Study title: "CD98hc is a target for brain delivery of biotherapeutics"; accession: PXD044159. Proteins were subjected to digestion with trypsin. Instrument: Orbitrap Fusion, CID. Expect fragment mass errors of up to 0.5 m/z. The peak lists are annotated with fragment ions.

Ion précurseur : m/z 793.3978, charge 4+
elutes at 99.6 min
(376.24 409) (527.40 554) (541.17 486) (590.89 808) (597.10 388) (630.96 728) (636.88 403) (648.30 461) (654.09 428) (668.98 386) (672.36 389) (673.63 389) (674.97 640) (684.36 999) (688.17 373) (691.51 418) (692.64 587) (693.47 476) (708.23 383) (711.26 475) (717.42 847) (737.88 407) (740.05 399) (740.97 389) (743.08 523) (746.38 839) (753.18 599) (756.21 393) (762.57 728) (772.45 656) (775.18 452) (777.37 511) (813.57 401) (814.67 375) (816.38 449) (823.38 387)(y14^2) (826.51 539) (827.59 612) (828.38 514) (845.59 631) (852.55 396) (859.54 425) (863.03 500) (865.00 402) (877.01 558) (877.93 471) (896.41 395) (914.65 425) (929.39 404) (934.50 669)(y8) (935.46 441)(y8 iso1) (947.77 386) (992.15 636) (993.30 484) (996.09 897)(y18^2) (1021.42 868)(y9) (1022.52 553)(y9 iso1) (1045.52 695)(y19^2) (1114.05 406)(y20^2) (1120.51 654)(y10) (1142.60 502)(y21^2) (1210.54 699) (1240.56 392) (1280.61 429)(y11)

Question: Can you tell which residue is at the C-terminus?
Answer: Arginine, i.e. R.

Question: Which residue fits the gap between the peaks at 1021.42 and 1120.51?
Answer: The gap amounts to 99.09; the matching residue is valine (V) at residue mass 99.07.

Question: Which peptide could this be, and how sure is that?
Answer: (tmt)-DSIQTLGHVDSSGQVHC(cam)VSPLLYESGR
P(correct): 99%

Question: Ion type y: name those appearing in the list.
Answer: y8, y9, y10, y11, y14, y18, y19, y20 and y21.